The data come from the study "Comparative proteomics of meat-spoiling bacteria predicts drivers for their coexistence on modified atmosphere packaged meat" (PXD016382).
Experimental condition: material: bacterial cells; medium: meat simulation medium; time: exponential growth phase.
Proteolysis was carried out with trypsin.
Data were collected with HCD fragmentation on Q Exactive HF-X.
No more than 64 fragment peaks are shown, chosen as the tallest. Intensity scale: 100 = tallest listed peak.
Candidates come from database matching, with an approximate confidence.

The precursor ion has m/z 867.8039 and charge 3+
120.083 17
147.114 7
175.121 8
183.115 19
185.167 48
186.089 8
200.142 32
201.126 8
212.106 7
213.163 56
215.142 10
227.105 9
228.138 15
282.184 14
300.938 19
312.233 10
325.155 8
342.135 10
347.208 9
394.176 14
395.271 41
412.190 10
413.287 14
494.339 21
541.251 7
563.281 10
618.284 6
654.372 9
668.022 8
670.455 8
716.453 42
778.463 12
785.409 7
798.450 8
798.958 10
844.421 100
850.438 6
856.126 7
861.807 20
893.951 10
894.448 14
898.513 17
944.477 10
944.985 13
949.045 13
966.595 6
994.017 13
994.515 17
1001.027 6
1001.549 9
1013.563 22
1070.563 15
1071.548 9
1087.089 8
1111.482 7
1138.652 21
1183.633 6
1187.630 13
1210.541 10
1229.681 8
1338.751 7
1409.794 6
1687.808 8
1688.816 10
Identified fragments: 120.083 imm. F, 175.121 y1, 200.142 a2, 228.138 b2, 282.184 int(IPA), 325.155 b3-NH3, 395.271 int(IPAI), 412.190 b4-NH3, 716.453 y6, 798.450 y15^2+, 798.958 y15^2+ M+1, 861.807 precursor-H2O^3+, 898.513 y17^2+, 949.045 y18^2+, 966.595 y8, 1013.563 y19^2+, 1087.089 y20^2+, 1138.652 y10, 1187.630 y22^2+, 1338.751 y12, 1409.794 y13
Call: QVNSFETSLSVASIGDHIPAIFIR
Assignment confidence: high
Theoretical neutral mass: 2600.3599 Da
Error: +11.5 ppm
Share of listed intensity explained: 36%
Bonds covered: 12 of 23
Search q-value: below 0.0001
Protein: Pyridoxal 5'-phosphate synthase subunit PdxT (pdxT, A0AAW8RBC9)
Location: 114-137
Stretches of unproven order: Q1-V2, N3-S4, S8-L9, S10-V11, S13-I14, G15-D16, H17-I18, P19-I23